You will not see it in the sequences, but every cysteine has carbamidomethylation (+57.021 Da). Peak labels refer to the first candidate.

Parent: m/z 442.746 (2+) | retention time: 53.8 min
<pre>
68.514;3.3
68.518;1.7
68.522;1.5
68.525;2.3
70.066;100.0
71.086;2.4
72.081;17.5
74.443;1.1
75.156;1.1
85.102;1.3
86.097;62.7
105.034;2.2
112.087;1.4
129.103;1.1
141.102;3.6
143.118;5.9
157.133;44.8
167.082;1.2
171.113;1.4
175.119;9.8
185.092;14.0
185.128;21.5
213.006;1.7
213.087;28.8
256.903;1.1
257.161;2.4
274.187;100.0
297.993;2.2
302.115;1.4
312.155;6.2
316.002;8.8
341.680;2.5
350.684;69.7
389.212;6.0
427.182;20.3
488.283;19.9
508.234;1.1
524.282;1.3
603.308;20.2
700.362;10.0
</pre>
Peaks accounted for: 175.119 is y1 +R, 274.187 is y2 +V, 389.212 is y3 +D, 488.283 is y4 +V, 603.308 is y5 +D, 700.362 is y6 +P, 350.684 is y6 2+, 185.128 is b2 +LA, 257.161 is y2-NH3, 341.680 is y6-H2O 2+, 157.133 is a2, 185.092 is int. PD-CO, 213.087 is int. PD, 312.155 is int. PDV, 427.182 is int. PDVD, 70.066 is imm. P, 72.081 is imm. V, 86.097 is imm. L/I, 112.087 is imm. R-NH3
Best match: LAPDVDVR
Conf.: 99%
PTMs: none
Chemical formula: C38H65N11O13
Explained intensity: 92%
Bonds covered: 6 of 7
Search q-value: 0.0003
Protein: Uncharacterized protein (CHLRE_03g179901v5, A0A2K3DXQ3)
Taxon: Chlamydomonas reinhardtii
Residues the ladder does not order: L1-A2

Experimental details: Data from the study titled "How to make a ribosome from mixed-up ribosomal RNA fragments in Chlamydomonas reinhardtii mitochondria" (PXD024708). This one is from Chlamydomonas reinhardtii. The proteins underwent trypsin digestion. Instrument used: Q Exactive.